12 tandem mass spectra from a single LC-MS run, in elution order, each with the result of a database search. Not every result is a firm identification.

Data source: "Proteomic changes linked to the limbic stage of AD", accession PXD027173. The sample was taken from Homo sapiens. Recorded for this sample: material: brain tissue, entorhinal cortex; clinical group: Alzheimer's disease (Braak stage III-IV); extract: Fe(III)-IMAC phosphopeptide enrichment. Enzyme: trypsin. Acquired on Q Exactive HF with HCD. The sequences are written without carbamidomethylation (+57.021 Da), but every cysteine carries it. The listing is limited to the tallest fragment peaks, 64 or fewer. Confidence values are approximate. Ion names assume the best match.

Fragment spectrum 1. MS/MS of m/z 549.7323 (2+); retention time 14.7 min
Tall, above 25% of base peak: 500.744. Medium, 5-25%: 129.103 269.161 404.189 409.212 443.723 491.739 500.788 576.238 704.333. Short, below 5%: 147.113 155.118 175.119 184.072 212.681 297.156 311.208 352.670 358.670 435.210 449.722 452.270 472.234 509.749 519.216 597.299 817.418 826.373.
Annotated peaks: {"175.12": "y1 +R", "404.19": "y4 +GGD", "519.22": "y5 +D", "576.24": "y6 +G", "704.33": "y7 +K", "352.67": "y7²⁺", "817.42": "y8 +L", "409.21": "y8²⁺", "443.72": "y9-H3PO4²⁺", "472.23": "y10-H3PO4²⁺", "184.07": "b3-H3PO4", "297.16": "b4-H3PO4", "597.30": "b7-H3PO4", "826.37": "b10-H3PO4", "500.74": "parent-H3PO4²⁺"}
Candidates, best first:
1. GGS(ph)LKGDGGDR [0.99]
Matched intensity: 80% | Backbone bonds with an ion: 6 of 10 | Neutral mass: 1097.450 Da | Order not shown by the fragments: G1-S3, G8-D10

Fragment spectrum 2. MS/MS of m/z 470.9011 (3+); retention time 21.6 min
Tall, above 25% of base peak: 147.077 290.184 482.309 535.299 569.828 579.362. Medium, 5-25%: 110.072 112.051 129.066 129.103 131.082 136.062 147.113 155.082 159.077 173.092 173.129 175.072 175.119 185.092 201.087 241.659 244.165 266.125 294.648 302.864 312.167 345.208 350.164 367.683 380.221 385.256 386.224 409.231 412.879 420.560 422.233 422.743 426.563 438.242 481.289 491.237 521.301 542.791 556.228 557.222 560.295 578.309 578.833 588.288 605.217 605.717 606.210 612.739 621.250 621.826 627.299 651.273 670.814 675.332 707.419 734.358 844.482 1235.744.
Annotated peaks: {"175.12": "y1 +R", "385.26": "y3 +PI", "482.31": "y4 +P", "241.66": "y4²⁺", "579.36": "y5 +P", "290.18": "y5²⁺", "707.42": "y6 +Q", "844.48": "y7 +H", "422.74": "y7²⁺", "412.88": "y10³⁺ +PS(ph)K", "175.07": "b2 +SS", "521.30": "y9-H3PO4²⁺", "569.83": "y10-H3PO4²⁺", "734.36": "b7-H3PO4", "367.68": "b7-H3PO4²⁺", "147.08": "a2", "438.24": "parent-H3PO4³⁺", "185.09": "SP internal", "266.13": "HQ internal", "110.07": "immonium H"}
Candidates, best first:
1. SSPS(ph)KHQPPPIR [0.98]
Matched intensity: 45% | Backbone bonds with an ion: 7 of 11 | Neutral mass: 1409.681 Da | Order not shown by the fragments: P3-K5, P10-I11

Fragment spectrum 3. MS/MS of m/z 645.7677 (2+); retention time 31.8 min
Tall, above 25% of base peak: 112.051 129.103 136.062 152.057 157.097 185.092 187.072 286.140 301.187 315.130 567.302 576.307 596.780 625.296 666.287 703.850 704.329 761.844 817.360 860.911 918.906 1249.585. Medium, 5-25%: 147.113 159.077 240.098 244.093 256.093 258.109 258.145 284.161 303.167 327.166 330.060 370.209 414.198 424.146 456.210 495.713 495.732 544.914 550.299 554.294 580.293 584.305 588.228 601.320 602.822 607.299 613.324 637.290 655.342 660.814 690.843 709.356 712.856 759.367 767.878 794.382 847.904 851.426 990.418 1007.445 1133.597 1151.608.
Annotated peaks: {"147.11": "y1 +K", "709.36": "y6", "185.09": "b2 +SP", "129.10": "y1-H2O", "157.10": "a2", "596.78": "parent-H3PO4²⁺"}
Candidates, best first:
1. SPS(ph)TESQLM(ox)SK [0.50]
2. SPST(ph)ESQLM(ox)SK [0.30]
3. S(ph)PSTESQLM(ox)SK [0.10]
The doubt is over which residue is modified.
Neutral mass: 1289.521 Da

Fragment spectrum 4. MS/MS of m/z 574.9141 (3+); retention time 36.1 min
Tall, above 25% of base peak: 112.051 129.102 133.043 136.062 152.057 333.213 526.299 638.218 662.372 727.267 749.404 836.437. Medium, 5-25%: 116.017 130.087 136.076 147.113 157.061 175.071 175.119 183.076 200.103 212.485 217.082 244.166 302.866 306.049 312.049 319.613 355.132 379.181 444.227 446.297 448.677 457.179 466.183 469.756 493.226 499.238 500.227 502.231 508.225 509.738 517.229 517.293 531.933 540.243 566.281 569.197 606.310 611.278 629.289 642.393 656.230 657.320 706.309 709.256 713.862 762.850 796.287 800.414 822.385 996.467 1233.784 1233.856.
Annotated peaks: {"147.11": "y1 +K", "333.21": "y3 +SV", "446.30": "y4 +I", "662.37": "y6 +SE", "749.40": "y7 +S", "836.44": "y8 +S", "996.47": "y9 +C", "569.20": "b5", "656.23": "b6 +S", "727.27": "b7 +A", "129.10": "y1-H2O", "130.09": "y1-NH3", "638.22": "b6-H2O", "319.61": "b6-H2O²⁺", "629.29": "b7-H3PO4", "709.26": "b7-H2O", "133.04": "immonium C(cam)"}
Candidates, best first:
1. KSS(ph)DASACSSSEISVK [0.55]
2. KS(ph)SDASACSSSEISVK [0.45]
The doubt is over which residue is modified.
Neutral mass: 1721.720 Da

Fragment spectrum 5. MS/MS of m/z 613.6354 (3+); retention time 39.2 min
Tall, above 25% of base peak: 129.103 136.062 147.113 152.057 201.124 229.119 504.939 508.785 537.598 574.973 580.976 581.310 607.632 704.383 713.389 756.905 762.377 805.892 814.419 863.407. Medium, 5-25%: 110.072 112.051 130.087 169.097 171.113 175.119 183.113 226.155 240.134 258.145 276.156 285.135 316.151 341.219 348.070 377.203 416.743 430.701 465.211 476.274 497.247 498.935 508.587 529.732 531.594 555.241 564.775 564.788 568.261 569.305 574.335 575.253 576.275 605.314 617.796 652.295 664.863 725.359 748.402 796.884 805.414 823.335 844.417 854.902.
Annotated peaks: {"147.11": "y1 +K", "276.16": "y2 +E", "377.20": "y3 +T", "476.27": "y4 +V", "605.31": "y5 +E", "704.38": "y6 +V", "416.74": "y7²⁺ +K", "508.79": "y9²⁺ +PS", "762.38": "y13²⁺", "508.59": "y13³⁺", "805.89": "y14²⁺ +S", "537.60": "y14³⁺", "863.41": "y15²⁺ +D", "229.12": "b2 +LD", "316.15": "b3 +S", "823.34": "b7", "568.26": "b10²⁺ +PSK", "617.80": "b11²⁺ +V", "129.10": "y1-H2O", "130.09": "y1-NH3", "258.15": "y2-H2O", "664.86": "y12-H3PO4²⁺", "713.39": "y13-H3PO4²⁺", "756.91": "y14-H3PO4²⁺", "796.88": "y14-H2O²⁺", "814.42": "y15-H3PO4²⁺", "725.36": "b7-H3PO4", "201.12": "a2", "580.98": "parent-H3PO4³⁺", "607.63": "parent-H2O³⁺", "581.31": "parent-H3PO4³⁺ isotope"}
Candidates, best first:
1. LDSPSRS(ph)PSKVEVTEK [0.75]
2. LDSPS(ph)RSPSKVEVTEK [0.20]
The doubt is over which residue is modified.
Neutral mass: 1837.884 Da

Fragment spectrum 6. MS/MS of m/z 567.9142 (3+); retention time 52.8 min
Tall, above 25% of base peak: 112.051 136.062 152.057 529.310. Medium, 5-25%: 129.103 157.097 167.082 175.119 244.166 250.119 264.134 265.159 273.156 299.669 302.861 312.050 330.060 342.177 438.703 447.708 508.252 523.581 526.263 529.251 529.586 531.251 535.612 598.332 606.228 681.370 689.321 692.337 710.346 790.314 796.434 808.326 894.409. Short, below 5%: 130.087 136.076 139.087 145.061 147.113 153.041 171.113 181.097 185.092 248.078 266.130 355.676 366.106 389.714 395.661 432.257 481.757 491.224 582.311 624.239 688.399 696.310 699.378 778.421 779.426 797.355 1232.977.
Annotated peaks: {"175.12": "y1 +R", "432.26": "y4 +GSL", "529.31": "y5 +P", "265.16": "y5²⁺", "696.31": "y6 +S(ph)", "797.36": "y7 +T", "894.41": "y8 +P", "447.71": "y8²⁺", "491.22": "y9²⁺ +S", "145.06": "b2 +SG", "273.16": "b3 +K", "624.24": "b6 +S(ph)PS", "808.33": "b8 +PS", "598.33": "y6-H3PO4", "299.67": "y6-H3PO4²⁺", "699.38": "y7-H3PO4", "796.43": "y8-H3PO4", "438.70": "y8-H2O²⁺", "342.18": "b4-H3PO4", "526.26": "b6-H3PO4", "606.23": "b6-H2O", "710.35": "b8-H3PO4", "790.31": "b8-H2O", "355.68": "b8-H3PO4²⁺", "395.66": "b8-H2O²⁺", "366.11": "PTS(ph) internal"}
Candidates, best first:
1. SGKS(ph)PSPSPTS(ph)PGSLR [0.85]
2. SGKSPS(ph)PSPTS(ph)PGSLR [0.15]
The doubt is over which residue is modified.
Matched intensity: 34% | Backbone bonds with an ion: 10 of 15 | Neutral mass: 1700.721 Da | Order not shown by the fragments: S1-G2, S4-S6, G13-L15

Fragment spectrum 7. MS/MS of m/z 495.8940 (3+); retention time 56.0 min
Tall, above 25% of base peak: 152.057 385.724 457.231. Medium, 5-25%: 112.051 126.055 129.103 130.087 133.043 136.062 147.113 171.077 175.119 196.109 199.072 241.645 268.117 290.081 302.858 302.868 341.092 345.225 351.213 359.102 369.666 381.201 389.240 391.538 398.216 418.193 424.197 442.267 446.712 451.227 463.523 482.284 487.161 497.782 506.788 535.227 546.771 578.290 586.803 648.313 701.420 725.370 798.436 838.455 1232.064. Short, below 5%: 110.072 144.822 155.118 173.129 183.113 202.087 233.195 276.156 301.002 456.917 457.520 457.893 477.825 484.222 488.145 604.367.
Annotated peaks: {"147.11": "y1 +K", "276.16": "y2 +E", "389.24": "y3 +L", "604.37": "y5 +SK", "701.42": "y6 +P", "351.21": "y6²⁺", "424.20": "y10³⁺", "129.10": "y1-H2O", "130.09": "y1-NH3", "385.72": "y7-H3PO4²⁺", "442.27": "y8-H3PO4²⁺", "506.79": "y9-H3PO4²⁺", "546.77": "y9-H2O²⁺", "586.80": "y10-H3PO4²⁺", "199.07": "b2-NH3", "359.10": "b3-NH3", "487.16": "b4-H2O", "488.15": "b4-NH3", "133.04": "immonium C(cam)"}
Candidates, best first:
1. QSCELS(ph)PSKLEK [0.99]
Matched intensity: 30% | Backbone bonds with an ion: 6 of 11 | Neutral mass: 1484.660 Da | Order not shown by the fragments: Q1-S2, C3-S6, S8-K9

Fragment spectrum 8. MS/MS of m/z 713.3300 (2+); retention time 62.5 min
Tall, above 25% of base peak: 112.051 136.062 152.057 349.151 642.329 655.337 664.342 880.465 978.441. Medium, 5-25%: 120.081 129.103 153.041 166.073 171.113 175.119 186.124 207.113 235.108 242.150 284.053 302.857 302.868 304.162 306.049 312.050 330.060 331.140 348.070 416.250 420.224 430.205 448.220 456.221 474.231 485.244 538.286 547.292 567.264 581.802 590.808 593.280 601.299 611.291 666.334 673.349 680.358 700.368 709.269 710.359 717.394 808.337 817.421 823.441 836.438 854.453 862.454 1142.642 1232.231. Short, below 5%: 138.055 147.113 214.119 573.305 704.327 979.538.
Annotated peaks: {"175.12": "y1 +R", "304.16": "y2 +E", "709.27": "y5 +HTS(ph)", "808.34": "y6 +V", "978.44": "y8 +GL", "235.11": "b2 +FS", "349.15": "b3 +N", "448.22": "b4 +V", "717.39": "b7 +GLV", "854.45": "b8 +H", "474.23": "y4-H3PO4", "611.29": "y5-H3PO4", "710.36": "y6-H3PO4", "823.44": "y7-H3PO4", "880.47": "y8-H3PO4", "979.54": "y9-H3PO4", "547.29": "y10-H3PO4²⁺", "590.81": "y11-H3PO4²⁺", "331.14": "b3-H2O", "430.21": "b4-H2O", "601.30": "b6-NH3", "700.37": "b7-NH3", "836.44": "b8-H2O", "207.11": "a2", "420.22": "a4", "664.34": "parent-H3PO4²⁺", "704.33": "parent-H2O²⁺", "120.08": "immonium F"}
Candidates, best first:
1. FSNVGLVHTS(ph)ER [0.85]
2. FSNVGLVHT(ph)SER [0.15]
The doubt is over which residue is modified.
Matched intensity: 40% | Backbone bonds with an ion: 8 of 11 | Neutral mass: 1424.645 Da | Order not shown by the fragments: F1-S2, G5-L6, T9-S10

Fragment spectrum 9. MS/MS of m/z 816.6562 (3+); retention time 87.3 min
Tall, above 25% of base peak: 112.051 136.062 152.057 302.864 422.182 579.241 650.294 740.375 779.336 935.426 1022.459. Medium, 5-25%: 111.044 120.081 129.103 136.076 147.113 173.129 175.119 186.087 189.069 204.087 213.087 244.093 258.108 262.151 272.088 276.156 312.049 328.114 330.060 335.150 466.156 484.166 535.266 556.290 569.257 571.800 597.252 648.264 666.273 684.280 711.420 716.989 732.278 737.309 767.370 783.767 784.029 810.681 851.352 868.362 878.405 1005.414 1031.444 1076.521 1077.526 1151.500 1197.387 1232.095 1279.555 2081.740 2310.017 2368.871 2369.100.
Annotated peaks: {"175.12": "y1 +R", "335.15": "y2 +C", "422.18": "y3 +S", "535.27": "y4 +L", "650.29": "y5 +D", "779.34": "y6 +E", "878.41": "y7 +V", "935.43": "y8 +G", "1022.46": "y9 +S", "1151.50": "y10 +E", "1279.56": "y11 +Q", "868.36": "y16-H3PO4²⁺", "272.09": "b3-H2O", "484.17": "b5-H2O", "597.25": "b6-H2O", "684.28": "b7-H2O", "328.11": "DPD internal"}
Candidates, best first:
1. SSDPDLSANS(ph)DQESGVEDLSCR [0.75]
2. SSDPDLS(ph)ANSDQESGVEDLSCR [0.10]
3. SS(ph)DPDLSANSDQESGVEDLSCR [0.05]
4. S(ph)SDPDLSANSDQESGVEDLSCR [0.05]
The doubt is over which residue is modified.
Neutral mass: 2446.947 Da

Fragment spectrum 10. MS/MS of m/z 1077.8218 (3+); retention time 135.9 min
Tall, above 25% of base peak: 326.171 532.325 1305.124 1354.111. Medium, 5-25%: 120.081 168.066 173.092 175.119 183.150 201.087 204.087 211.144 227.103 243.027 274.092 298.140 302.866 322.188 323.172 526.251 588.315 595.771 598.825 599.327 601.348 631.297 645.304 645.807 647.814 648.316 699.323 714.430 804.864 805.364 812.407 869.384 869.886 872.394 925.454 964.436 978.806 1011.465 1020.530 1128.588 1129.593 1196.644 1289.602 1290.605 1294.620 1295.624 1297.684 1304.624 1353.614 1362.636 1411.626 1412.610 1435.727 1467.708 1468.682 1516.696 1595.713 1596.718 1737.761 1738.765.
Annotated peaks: {"175.12": "y1 +R", "322.19": "y2 +F", "532.33": "y4 +PI", "699.32": "y5 +S(ph)", "812.41": "y6 +L", "1294.62": "y10", "647.81": "y10²⁺", "1595.71": "y13 +GDE", "1353.61": "y23²⁺", "201.09": "b2 +AE", "298.14": "b3 +P", "526.25": "b5 +LD", "601.35": "y5-H3PO4", "714.43": "y6-H3PO4", "1196.64": "y10-H3PO4", "598.83": "y10-H3PO4²⁺", "1304.62": "y23-H3PO4²⁺", "173.09": "a2", "326.17": "PLD internal", "120.08": "immonium F", "599.33": "y10-H3PO4²⁺ isotope", "648.32": "y10²⁺ isotope", "1295.62": "y10 isotope", "1596.72": "y13 isotope"}
Candidates, best first:
1. AEPLDPEADSHVEVFGDEPEQQLS(ph)PIFR [0.90]
Matched intensity: 46% | Backbone bonds with an ion: 10 of 27 | Neutral mass: 3230.444 Da | Order not shown by the fragments: A1-E2, L4-D5, P6-F15, G16-E18, P19-Q22, P25-I26

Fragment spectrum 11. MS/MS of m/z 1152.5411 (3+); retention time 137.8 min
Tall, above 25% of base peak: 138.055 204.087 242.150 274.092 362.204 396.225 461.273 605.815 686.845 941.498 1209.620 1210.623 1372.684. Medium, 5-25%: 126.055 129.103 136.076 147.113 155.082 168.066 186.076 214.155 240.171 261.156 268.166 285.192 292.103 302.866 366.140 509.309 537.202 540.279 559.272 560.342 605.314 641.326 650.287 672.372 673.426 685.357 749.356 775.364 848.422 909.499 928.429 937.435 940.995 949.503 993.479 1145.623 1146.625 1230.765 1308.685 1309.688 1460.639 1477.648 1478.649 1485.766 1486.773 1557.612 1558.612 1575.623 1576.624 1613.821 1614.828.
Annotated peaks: {"147.11": "y1 +K", "261.16": "y2 +N", "362.20": "y3 +T", "461.27": "y4 +V", "560.34": "y5 +V", "673.43": "y6 +L", "949.50": "y8 +EM(ox)", "1209.62": "y10 +PY", "605.31": "y10²⁺", "1372.68": "y11 +Y", "686.85": "y11²⁺", "1485.77": "y12 +I", "1613.82": "y13 +Q", "941.00": "y16²⁺ +PGL", "242.15": "b2 +LQ", "559.27": "b5 +STE", "1575.62": "b15", "129.10": "y1-H2O", "1145.62": "y10-CH4SO", "1308.69": "y11-CH4SO", "775.36": "b7-H3PO4", "1477.65": "b15-H3PO4", "1557.61": "b15-H2O", "214.16": "a2", "268.17": "PGL internal", "396.23": "PGLQ internal", "509.31": "PGLQI internal", "537.20": "PYEM(ox) internal", "650.29": "PYEM(ox)L internal", "672.37": "PGLQIY internal", "749.36": "PYEM(ox)LV internal", "136.08": "immonium Y", "605.82": "y10²⁺ isotope", "941.50": "y16²⁺ isotope", "1146.63": "y10-CH4SO isotope", "1210.62": "y10 isotope", "1478.65": "b15-H3PO4 isotope", "1486.77": "y12 isotope", "1558.61": "b15-H2O isotope", "1576.62": "b15 isotope", "1614.83": "y13 isotope"}
Candidates, best first:
1. LQSTEFS(ph)PSGSETGSPGLQIYPYEM(ox)LVVTNK [0.75]
2. LQSTEFSPS(ph)GSETGSPGLQIYPYEM(ox)LVVTNK [0.05]
3. LQSTEFSPSGS(ph)ETGSPGLQIYPYEM(ox)LVVTNK [0.05]
The doubt is over which residue is modified.
Neutral mass: 3454.601 Da

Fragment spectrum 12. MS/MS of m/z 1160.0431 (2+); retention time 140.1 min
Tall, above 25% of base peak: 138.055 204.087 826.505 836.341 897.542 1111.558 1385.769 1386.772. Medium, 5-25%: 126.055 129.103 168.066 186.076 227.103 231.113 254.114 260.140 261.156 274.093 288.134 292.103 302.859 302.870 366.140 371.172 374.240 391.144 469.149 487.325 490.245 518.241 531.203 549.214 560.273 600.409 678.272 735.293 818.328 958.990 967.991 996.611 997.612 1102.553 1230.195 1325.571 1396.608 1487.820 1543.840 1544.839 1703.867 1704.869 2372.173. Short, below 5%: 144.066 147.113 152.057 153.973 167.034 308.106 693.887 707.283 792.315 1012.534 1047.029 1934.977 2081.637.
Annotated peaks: {"147.11": "y1 +K", "261.16": "y2 +N", "374.24": "y3 +L", "487.33": "y4 +I", "600.41": "y5 +I", "826.51": "y7 +PE", "897.54": "y8 +A", "996.61": "y9 +V", "1385.77": "y12 +PEY", "1543.84": "y14 +GT", "1703.87": "y15 +C", "288.13": "b2 +TW", "469.15": "b3 +T(ph)", "129.10": "y1-H2O", "371.17": "b3-H3PO4", "518.24": "b4-H3PO4", "678.27": "b5-H3PO4", "735.29": "b6-H3PO4", "836.34": "b7-H3PO4", "260.14": "a2", "560.27": "PEYVA internal", "1386.77": "y12 isotope"}
Candidates, best first:
1. TWT(ph)FCGTPEYVAPEIILNK [0.95]
Matched intensity: 50% | Backbone bonds with an ion: 13 of 18 | Neutral mass: 2318.072 Da | Order not shown by the fragments: T1-W2, G6-T7, P8-Y10, P13-E14